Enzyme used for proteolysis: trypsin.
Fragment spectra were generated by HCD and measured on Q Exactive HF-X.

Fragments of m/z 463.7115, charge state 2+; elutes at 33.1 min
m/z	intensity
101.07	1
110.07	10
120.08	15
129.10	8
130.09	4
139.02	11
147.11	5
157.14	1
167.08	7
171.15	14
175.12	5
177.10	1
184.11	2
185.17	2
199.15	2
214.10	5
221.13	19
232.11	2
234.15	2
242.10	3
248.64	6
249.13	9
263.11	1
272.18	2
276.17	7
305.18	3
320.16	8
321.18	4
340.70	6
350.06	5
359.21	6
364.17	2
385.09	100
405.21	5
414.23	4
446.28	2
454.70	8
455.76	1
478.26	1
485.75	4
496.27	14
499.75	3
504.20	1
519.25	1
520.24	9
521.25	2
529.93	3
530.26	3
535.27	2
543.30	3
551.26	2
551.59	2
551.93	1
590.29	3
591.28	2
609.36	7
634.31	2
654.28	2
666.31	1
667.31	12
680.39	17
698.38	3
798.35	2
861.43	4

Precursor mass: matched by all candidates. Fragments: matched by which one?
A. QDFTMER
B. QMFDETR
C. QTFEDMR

B. The counts of b and y ions that match are 2 for A, 6 for B and 2 for C.

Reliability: 99%
Assignments:
101.07  a1
120.08  immonium F
175.12  y1
232.11  a2
242.10  b2-H2O
276.17  y2
405.21  y3
454.70  precursor-H2O++
504.20  b4-H2O
520.24  y4
667.31  y5
798.35  y6